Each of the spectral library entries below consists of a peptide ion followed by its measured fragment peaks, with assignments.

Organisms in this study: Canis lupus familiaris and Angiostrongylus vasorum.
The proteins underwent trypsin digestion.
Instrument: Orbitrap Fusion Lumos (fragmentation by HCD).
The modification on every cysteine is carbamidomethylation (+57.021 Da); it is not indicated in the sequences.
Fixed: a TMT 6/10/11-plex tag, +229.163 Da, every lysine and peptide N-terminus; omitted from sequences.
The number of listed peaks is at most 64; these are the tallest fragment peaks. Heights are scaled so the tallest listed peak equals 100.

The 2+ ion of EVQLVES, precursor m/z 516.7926
586.338, 100 (b3)
699.422, 71 (b4)
217.081, 32 (y2-H2O)
458.280, 26 (b2)
178.281, 14
671.427, 14 (a4)
475.306, 11
199.070, 9
359.212, 8 (b1)
798.490, 8 (b5)
558.344, 7 (a3)
230.169, 7 (whole tag)
106.049, 6 (y1)
293.672, 6
430.286, 5 (a2)
229.117, 3 (internal-VE)
235.092, 3 (y2)
102.055, 3 (immonium E)
178.274, 3
201.123, 3 (internal-VE-CO)
279.676, 3
586.302, 2
586.376, 2
699.375, 2
185.164, 2
770.496, 2 (a5)
331.216, 2 (a1)
655.435, 2
428.142, 2
106.052, 2
215.645, 2
716.263, 2
559.969, 2
110.071, 2
654.405, 2
152.929, 1
513.432, 1
166.085, 1
198.078, 1
316.682, 1
207.738, 1
158.103, 1
154.879, 1
145.957, 1
117.561, 1
Assignment confidence: 99%

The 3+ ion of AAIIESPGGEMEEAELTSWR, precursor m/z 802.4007
485.328, 100 (b3)
727.454, 94 (b5)
814.485, 79 (b6)
598.411, 61 (b4)
862.440, 46 (y7)
991.482, 42 (y8)
372.244, 41 (b2)
1120.525, 39 (y9)
341.145, 36 (internal-PGGE)
1251.565, 31 (y10)
662.361, 29 (y5)
791.403, 29 (y6)
549.277, 28 (y4)
796.475, 25 (b6-H2O)
175.118, 23 (y1)
448.230, 23 (y3)
212.102, 21 (internal-PGG)
1494.648, 21 (y13)
1154.624, 18 (b10)
457.333, 17 (a3)
301.207, 16 (b1)
313.150, 14
261.090, 14 (internal-EM)
178.280, 12
230.170, 11 (whole tag)
1437.627, 11 (y12)
155.081, 11 (internal-PG)
786.490, 11 (a6)
361.198, 10 (y2)
699.459, 10 (a5)
973.471, 10 (y8-H2O)
344.171, 9 (y2-NH3)
1592.702, 9 (y14 M+1)
259.092, 8 (internal-EE)
1591.701, 8 (y14)
244.092, 7 (internal-GGE)
1025.581, 7 (b9)
233.095, 7 (internal-EM-CO)
472.186, 7 (internal-PGGEM)
390.132, 7 (internal-EME)
1102.512, 7 (y9-H2O)
601.227, 6 (internal-PGGEME)
159.091, 6 (immonium W)
330.129, 6 (internal-EEA)
104.053, 6 (immonium M)
431.203, 5 (y3-NH3)
201.086, 5 (internal-EA)
102.055, 5 (immonium E)
428.177, 5
344.249, 5 (a2)
1380.609, 5 (y11)
274.118, 5 (internal-SW)
968.560, 5 (b8)
773.393, 4 (y6-H2O)
359.155, 4
1126.627, 4 (a10)
312.119, 4 (internal-EEA-H2O)
246.123, 4 (internal-SW-CO)
241.081, 4 (internal-EE-H2O)
396.187, 4
158.092, 4 (y1-NH3)
242.113, 4 (internal-SPG)
1477.634, 4 (y13-NH3)
215.139, 4 (internal-LT)
Assignment confidence: 99%

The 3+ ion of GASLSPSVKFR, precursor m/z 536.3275
725.424, 100
299.061, 99
724.924, 74
178.279, 55
726.928, 51
645.376, 39 (b5)
962.597, 36 (y6)
558.344, 30 (b4)
175.118, 30 (y1)
415.036, 27
167.055, 26
643.397, 24 (b9²⁺)
230.170, 24 (whole tag)
1292.714, 24
445.260, 23 (b3)
689.406, 22
530.323, 21 (prec-H2O³⁺)
1049.630, 20 (y7)
481.802, 18 (y6²⁺)
359.028, 17
945.569, 16 (y6-NH3)
1290.715, 15
660.895, 15 (y10²⁺)
716.414, 13
662.418, 13 (y3-NH3)
1296.736, 13
344.976, 12
627.365, 12 (b5-H2O)
716.925, 11 (b10²⁺)
625.376, 10 (y9²⁺)
530.350, 10 (a4)
305.160, 9 (y2-NH3)
829.459, 9 (b7)
1298.731, 8
525.318, 8 (y7²⁺)
358.228, 8 (b2)
473.290, 8 (y6-NH3²⁺)
239.094, 7
617.381, 7 (a5)
715.918, 7
848.518, 6 (y5-NH3)
1162.715, 6 (y8)
629.398, 6
427.250, 6 (b3-H2O)
1294.725, 5
702.932, 5
248.180, 5
223.063, 5
299.074, 5
1249.742, 5 (y9)
902.563, 5
281.051, 5
581.859, 5 (y8²⁺)
287.191, 5 (b1)
330.234, 5 (a2)
201.123, 4
811.447, 4 (b7-H2O)
444.242, 4
148.097, 4
739.922, 4
679.444, 4 (y3)
1080.750, 4
235.119, 4
725.496, 4
Assignment confidence: 99%